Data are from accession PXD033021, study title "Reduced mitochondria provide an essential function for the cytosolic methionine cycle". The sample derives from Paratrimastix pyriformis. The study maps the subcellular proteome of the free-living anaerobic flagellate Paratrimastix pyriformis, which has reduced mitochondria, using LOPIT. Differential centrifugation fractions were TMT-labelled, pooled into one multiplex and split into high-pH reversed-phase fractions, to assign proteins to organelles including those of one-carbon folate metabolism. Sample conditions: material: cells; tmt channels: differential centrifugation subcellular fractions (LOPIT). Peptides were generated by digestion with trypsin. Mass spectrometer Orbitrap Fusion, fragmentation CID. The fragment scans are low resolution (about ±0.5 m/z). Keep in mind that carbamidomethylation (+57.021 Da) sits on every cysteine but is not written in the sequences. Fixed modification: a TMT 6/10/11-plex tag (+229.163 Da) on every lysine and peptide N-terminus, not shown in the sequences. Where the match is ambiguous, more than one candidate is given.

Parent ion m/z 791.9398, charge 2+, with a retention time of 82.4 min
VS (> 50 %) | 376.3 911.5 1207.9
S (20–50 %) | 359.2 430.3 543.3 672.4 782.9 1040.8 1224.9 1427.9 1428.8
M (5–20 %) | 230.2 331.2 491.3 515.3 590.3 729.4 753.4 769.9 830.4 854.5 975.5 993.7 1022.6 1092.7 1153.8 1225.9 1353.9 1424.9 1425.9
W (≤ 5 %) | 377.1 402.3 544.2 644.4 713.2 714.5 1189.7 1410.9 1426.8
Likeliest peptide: EAIEGTYVDK (confident)
Modified residues: only the fixed ones; Formula: C65[13C]8H117N13[15N]2O23; Calculated monoisotopic mass: 1581.8656 Da; Mass error: -0.3 ppm; Backbone bonds with an ion: 9 of 9; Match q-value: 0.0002; Order not fixed by the main ion series: none
Peak assignments: y(1) (376.3), y(2) (491.3), y(3) (590.3), y(4) (753.4), y(5) (854.5), y(6) (911.5), y(7) (1040.8), y(8) (1153.8), y(9) (1224.9), b(1) (359.2), b(2) (430.3), b(3) (543.3), b(4) (672.4), b(5) (729.4), b(6) (830.4), b(7) (993.7), b(8) (1092.7), y(7)-H2O (1022.6), b(7)-H2O (975.5), b(9)-H2O (1189.7), a(1) (331.2), a(2) (402.3), a(3) (515.3), a(4) (644.4), precursor-H2O²⁺ (782.9), y(1)+i (377.1), b(3)+i (544.2), y(9)+i (1225.9)